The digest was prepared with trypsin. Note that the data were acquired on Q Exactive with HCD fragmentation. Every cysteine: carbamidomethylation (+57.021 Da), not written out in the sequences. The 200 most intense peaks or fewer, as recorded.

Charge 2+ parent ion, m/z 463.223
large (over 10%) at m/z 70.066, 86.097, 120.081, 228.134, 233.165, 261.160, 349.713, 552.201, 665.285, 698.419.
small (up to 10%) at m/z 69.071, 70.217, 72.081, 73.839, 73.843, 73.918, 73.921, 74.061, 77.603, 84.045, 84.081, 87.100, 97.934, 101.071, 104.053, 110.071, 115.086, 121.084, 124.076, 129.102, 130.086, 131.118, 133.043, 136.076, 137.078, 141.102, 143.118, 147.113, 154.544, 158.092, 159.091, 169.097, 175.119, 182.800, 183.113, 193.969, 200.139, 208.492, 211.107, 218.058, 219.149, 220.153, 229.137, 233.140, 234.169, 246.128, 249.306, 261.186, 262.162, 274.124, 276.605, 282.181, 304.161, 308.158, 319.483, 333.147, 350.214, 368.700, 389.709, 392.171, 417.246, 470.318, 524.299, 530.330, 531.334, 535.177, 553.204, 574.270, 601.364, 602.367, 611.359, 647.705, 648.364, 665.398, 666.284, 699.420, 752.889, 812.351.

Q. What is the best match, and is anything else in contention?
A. LFLCGCR (prob. 0.98)

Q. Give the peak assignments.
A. L/I immonium at 86.097, L/I immonium iso1 at 87.100, F immonium at 120.081, F immonium iso1 at 121.084, C(cam) immonium at 133.043, y1-NH3+ at 158.092, y1+ at 175.119, internal-CG at 218.058, a2+ at 233.165, a2+ iso1 at 234.169, internal-LC-CO at 246.128, b2+ at 261.160, b2+ iso1 at 262.162, internal-LC at 274.124, y4++ at 276.605, y5++ at 333.147, y3+ at 392.171, y4-NH3+ at 535.177, y4+ at 552.201, y4+ iso1 at 553.204, y5+ at 665.285, y5+ iso1 at 666.284, y6+ at 812.351
Probable second peptide in the scan: INPALLER, charge 2, m/z 463.28; its peaks: b2+ at 228.134, y2+ at 304.161, y3+ at 417.246, y4+ at 530.330, y5+ at 601.364, y6+ at 698.419